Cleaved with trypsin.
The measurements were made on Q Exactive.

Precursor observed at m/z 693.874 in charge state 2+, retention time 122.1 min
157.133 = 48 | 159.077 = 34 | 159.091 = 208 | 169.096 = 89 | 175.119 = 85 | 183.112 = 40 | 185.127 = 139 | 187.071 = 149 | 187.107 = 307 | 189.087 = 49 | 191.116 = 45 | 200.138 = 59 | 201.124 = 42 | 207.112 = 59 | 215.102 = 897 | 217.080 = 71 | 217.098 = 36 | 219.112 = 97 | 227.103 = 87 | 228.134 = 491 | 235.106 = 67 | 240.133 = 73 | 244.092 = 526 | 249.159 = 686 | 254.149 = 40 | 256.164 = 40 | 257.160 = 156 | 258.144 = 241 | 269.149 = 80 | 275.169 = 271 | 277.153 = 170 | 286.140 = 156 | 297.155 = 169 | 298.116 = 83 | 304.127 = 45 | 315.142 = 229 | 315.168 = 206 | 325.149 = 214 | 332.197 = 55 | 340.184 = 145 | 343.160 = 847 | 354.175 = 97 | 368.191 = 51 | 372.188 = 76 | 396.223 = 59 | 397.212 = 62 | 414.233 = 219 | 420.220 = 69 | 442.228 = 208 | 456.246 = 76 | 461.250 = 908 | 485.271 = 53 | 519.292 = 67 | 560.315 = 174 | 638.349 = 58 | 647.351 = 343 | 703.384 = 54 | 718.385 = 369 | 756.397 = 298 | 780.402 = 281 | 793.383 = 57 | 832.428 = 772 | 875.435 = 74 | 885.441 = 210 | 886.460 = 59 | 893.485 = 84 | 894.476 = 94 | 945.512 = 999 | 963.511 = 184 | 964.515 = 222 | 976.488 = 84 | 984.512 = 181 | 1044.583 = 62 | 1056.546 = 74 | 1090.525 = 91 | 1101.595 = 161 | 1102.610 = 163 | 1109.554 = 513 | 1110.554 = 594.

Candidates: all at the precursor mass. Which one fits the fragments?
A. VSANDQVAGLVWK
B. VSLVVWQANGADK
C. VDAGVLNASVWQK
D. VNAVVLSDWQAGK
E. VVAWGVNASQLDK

C, i.e. VDAGVLNASVWQK.

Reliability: very high
Fragment matches:
ion	m/z
y2	275.169
y3	461.250
y4	560.315
y5	647.351
y6	718.385
y7	832.428
y8	945.512
y9	1044.583
y10	1101.595
b2	215.102
b3	286.140
b4	343.160
b5	442.228
y2-H2O	257.160
b4-H2O	325.149
a2	187.107
a3	258.144
a5	414.233
int AS	159.077
int DA	187.071
int LN-CO	200.138
int LN	228.134
int DAG	244.092
int WQ	315.142
int NASV	372.188
Imm-W	159.091
Probable second peptide in the scan: YISEINFVSSAR/2 at m/z 693.36, with y1 175.119, b2 277.153, y4 420.220, y7 780.402, y8 893.485, y10 1109.554